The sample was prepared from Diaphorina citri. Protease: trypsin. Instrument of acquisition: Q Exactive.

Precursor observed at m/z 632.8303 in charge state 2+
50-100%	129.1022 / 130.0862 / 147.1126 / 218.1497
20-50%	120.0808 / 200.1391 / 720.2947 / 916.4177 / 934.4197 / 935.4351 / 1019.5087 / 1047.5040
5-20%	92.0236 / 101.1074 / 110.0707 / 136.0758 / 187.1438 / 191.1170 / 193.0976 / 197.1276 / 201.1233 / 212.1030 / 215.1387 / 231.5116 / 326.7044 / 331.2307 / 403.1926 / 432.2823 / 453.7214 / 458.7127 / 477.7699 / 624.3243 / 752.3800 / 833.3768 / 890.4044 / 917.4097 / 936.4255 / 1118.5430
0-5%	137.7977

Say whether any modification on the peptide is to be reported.
No, none.

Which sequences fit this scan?
* FADRDDITIAK, very high, 99%

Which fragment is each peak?
101.1074	immonium K
120.0808	immonium F
129.1022	y1-H2O+
130.0862	y1-NH3+
147.1126	y1+
187.1438	IT-CO internal
191.1170	a2+
197.1276	IT-H2O internal
200.1391	y2-H2O+
201.1233	y2-NH3+
215.1387	IT internal
218.1497	y2+
331.2307	y3+
432.2823	y4+
458.7127	b8-H2O++
624.3243	prec-NH3++
720.2947	b6+
833.3768	b7+
916.4177	b8-H2O+
917.4097	b8-NH3+
934.4197	b8+
1019.5087	a9+
1047.5040	b9+
1118.5430	b10+

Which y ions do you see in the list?
y1, y2, y3 and y4.

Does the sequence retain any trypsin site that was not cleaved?
It contains 1, located after R4.

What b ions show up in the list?
b6, b7, b8, b9 and b10.